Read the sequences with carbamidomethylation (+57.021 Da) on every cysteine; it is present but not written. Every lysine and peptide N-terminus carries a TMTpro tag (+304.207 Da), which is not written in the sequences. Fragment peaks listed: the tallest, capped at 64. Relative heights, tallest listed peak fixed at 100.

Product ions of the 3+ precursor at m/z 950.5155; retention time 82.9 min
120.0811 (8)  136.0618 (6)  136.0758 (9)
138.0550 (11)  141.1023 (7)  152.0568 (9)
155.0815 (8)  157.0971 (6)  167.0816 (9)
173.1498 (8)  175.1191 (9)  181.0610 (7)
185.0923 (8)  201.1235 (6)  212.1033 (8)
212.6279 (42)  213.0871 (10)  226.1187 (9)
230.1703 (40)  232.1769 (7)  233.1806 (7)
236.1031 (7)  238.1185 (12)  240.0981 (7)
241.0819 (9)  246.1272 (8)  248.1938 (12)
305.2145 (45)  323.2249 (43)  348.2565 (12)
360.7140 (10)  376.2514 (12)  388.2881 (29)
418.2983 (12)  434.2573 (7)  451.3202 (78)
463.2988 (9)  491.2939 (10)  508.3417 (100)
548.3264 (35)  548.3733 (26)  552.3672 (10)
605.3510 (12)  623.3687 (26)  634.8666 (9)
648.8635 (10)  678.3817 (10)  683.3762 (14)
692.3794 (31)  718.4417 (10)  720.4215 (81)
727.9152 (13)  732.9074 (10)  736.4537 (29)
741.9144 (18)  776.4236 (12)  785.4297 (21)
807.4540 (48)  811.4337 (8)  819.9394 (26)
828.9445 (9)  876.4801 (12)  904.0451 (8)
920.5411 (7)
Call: WKGDNSSVSSLCISPDGK
Confidence: confident, 99%
PTMs: only the fixed ones | Formula: C105[13C]21H204N26[15N]6O39S | Monoisotopic mass: 2848.5211 Da | Matched intensity: 58% | Protein match: WD repeat-containing protein 43 (Wdr43, Q6ZQL4) | Position in protein: 164-181 | Species: Mus musculus | Observed mass: 2848.525 Da
Annotation:
internal SP-CO: 157.0971
internal SP-H2O: 167.0816
internal SP: 185.0923
internal SL: 201.1235
internal PD: 213.0871
intact tag: 305.2145
y4++: 360.7140
y1: 451.3202
a1: 463.2988
b1: 491.2939
y2: 508.3417
b4++: 548.3264
b5++: 605.3510
y3: 623.3687
b6++: 648.8635
b7-H2O++: 683.3762
b7++: 692.3794
y4: 720.4215
b8-H2O++: 732.9074
b8++: 741.9144
b9-H2O++: 776.4236
b9++: 785.4297
y5: 807.4540
b10-H2O++: 819.9394
b10++: 828.9445
b11-H2O++: 876.4801
y6: 920.5411

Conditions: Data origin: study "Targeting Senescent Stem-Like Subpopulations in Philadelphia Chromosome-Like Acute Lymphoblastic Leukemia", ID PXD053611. Taxonomy: Mus musculus. Sample details: run type: fraction series; material: leukemia cells from xenograft; health: CRLF2-rearranged Ph-like B-cell acute lymphoblastic leukemia; treatment: ruxolitinib in vivo; extract: TiO2 phosphopeptide enrichment; mixed channels: ruxolitinib 0, 3, 7, 28, 56 days in two xenograft models; fraction: 12. Digestion enzyme: trypsin. The peptide ions were fragmented by HCD; the mass spectrometer was Q Exactive HF.